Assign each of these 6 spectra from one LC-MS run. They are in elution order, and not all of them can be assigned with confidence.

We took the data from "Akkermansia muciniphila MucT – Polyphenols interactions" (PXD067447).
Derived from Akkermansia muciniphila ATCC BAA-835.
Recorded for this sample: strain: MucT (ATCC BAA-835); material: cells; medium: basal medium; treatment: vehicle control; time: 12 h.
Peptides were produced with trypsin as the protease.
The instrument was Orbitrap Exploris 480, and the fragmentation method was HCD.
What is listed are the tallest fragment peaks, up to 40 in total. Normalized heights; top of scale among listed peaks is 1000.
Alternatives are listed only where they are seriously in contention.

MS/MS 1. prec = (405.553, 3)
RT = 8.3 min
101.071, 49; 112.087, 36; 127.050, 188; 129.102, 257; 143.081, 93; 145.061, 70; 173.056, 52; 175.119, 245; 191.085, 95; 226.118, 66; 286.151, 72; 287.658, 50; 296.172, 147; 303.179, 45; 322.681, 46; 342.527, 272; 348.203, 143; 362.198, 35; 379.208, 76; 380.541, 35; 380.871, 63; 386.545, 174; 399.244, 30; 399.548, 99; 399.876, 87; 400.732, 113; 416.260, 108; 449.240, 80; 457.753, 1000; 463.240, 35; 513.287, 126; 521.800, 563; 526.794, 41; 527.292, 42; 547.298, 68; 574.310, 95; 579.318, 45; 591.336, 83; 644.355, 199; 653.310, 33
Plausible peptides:
* GDKNRPMLQR: 99%
Formula: C49H87N19O15S; Calculated monoisotopic mass: 1213.6350 Da; Source protein: Threonine--tRNA ligase (thrS, B2UMJ4); Residues: 168-177
Annotation: {"y7(2+)": 457.753, "y8(2+)": 521.800, "y1": 175.119, "y5": 644.355, "y9(3+)": 386.545, "y8(3+)": 348.203, "y8-NH3(2+)": 513.287, "y6(2+)": 400.732, "y3": 416.260, "p-H2O(3+)": 399.548, "p-NH3(3+)": 399.876, "y7-NH3(2+)": 449.240, "b5(2+)": 286.151, "a2": 145.061, "y4": 547.298, "b2": 173.056, "imm(Q)": 101.071, "y5(2+)": 322.681, "y9(2+)": 579.318, "y2": 303.179, "imm(R-NH3)": 112.087, "internal-KNR": 399.244}

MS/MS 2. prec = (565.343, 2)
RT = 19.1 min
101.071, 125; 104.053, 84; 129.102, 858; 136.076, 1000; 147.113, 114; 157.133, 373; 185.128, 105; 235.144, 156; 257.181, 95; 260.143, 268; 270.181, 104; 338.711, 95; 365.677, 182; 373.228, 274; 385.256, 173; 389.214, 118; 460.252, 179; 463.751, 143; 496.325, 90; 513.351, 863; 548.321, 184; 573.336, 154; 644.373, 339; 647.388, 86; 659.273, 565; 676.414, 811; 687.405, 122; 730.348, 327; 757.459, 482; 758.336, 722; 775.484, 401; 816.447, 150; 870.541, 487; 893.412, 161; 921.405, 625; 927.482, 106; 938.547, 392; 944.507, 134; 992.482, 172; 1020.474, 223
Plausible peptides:
* MKIIAIANQK: 99%
Formula: C50H92N14O13S; Calculated monoisotopic mass: 1128.6689 Da; Source protein: Cobyrinic acid ac-diamide synthase (Amuc_0079, B2ULD5); Residues: 1-10
Annotation: {"y1-H2O": 129.102, "y8": 870.541, "y7": 757.459, "y6": 644.373, "b3": 373.228, "b2": 260.143, "y4": 460.252, "y5": 573.336, "imm(Q)": 101.071, "y3": 389.214, "y1": 147.113, "imm(M)": 104.053}
Further peaks fit a co-eluting peptide: TDRDNGVYVYPLRK, charge 3, m/z 565.97; its peaks: y4 513.351, b6 659.273, y5 676.414, y6 775.484, b8 921.405, y7 938.547, b9 1020.474

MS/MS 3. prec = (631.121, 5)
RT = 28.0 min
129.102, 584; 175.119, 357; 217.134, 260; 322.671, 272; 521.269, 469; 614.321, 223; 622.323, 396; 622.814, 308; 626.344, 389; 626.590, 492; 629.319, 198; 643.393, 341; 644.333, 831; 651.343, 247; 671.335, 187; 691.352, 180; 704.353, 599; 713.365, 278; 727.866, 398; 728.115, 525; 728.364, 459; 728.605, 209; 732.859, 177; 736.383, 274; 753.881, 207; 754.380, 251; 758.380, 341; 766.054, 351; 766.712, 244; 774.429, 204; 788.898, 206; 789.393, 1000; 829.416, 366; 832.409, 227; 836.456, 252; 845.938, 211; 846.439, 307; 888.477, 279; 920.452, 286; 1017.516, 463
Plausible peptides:
* SRPEIDRPEWPAPRPNPDYCFRPLSR: 60%
Annotation: {"b18(3+)": 704.353, "y8(2+)": 521.269, "y1": 175.119, "y19(3+)": 766.712, "y16(3+)": 629.319, "y17(3+)": 691.352, "y12(2+)": 732.859}
Further peaks fit a co-eluting peptide: IDRAFADMKALESGAIANPDEKR, charge 4, m/z 630.32; its peaks: y5 644.333, y6 758.380, b7 789.393, y7 829.416

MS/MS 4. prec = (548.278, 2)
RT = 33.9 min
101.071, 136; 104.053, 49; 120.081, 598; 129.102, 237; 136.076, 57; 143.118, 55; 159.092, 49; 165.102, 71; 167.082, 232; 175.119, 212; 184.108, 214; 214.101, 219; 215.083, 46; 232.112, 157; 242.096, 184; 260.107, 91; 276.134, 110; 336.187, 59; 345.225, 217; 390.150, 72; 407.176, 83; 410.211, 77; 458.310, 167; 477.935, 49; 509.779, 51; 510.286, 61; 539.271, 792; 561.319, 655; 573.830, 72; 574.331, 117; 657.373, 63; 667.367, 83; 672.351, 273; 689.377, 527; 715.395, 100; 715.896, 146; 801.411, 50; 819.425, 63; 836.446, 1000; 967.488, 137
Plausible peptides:
* QMFQCLGLR: 99%
Formula: C47H78N14O12S2; Calculated monoisotopic mass: 1094.5365 Da; Source protein: Pseudouridine synthase (Amuc_0242, B2UMD6); Residues: 198-206
Annotation: {"y7": 836.446, "p-H2O(2+)": 539.271, "y5": 561.319, "imm(F)": 120.081, "y6": 689.377, "y6-NH3": 672.351, "y3": 345.225, "y1": 175.119, "b2-H2O": 242.096, "y4": 458.310, "a2": 232.112, "y8": 967.488, "a1": 101.071, "internal-FQ": 276.134, "b2": 260.107, "b3": 407.176, "y7-NH3(2+)": 410.211, "b3-NH3": 390.150, "y7-NH3": 819.425, "imm(M)": 104.053}

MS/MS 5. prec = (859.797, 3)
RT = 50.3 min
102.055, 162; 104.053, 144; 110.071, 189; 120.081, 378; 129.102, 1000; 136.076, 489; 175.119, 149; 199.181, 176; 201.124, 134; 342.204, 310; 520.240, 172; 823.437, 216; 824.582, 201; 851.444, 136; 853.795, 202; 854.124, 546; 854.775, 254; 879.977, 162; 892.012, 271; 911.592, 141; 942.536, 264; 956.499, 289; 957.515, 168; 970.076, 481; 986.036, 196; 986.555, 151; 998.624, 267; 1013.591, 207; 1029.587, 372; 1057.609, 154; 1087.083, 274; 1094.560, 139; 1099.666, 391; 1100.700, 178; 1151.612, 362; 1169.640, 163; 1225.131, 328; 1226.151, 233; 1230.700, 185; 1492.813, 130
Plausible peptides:
* KFEDSSTGNGAVDAVIKAIERITR: 90%
Formula: C110H185N33O38; Calculated monoisotopic mass: 2576.3558 Da; Source protein: 2-isopropylmalate synthase (leuA, B2ULC1); Residues: 419-442
Annotation: {"p-NH3(3+)": 854.124, "imm(F)": 120.081, "b22(2+)": 1151.612, "y23(2+)": 1225.131, "y21(2+)": 1087.083, "y17(2+)": 892.012, "y18(2+)": 942.536, "p-H2O(3+)": 853.795, "b4": 520.240, "imm(E)": 102.055, "y1": 175.119}

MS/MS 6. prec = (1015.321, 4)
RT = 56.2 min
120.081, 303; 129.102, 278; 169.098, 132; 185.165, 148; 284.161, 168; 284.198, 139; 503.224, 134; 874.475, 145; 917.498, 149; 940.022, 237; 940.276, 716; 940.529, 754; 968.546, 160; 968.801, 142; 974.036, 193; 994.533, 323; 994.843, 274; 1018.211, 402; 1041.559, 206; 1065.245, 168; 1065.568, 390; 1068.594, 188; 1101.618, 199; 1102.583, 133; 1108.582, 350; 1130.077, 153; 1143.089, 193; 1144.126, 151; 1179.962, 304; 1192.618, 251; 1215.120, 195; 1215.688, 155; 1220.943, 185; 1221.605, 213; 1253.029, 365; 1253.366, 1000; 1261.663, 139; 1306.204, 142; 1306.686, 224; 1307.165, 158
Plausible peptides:
* TSLPASSLVETVANKIKQMILSGSLVNILPGERELGHR: 60%
Annotation: {"y35(3+) 13C": 1253.366, "y35(4+) 13C2": 940.529, "y35(4+) 13C": 940.276, "y35(3+)": 1253.029, "y35(4+)": 940.022, "y18(2+)": 974.036, "b3-H2O": 284.161, "y22-NH3(2+)": 1215.688, "y17(2+)": 917.498}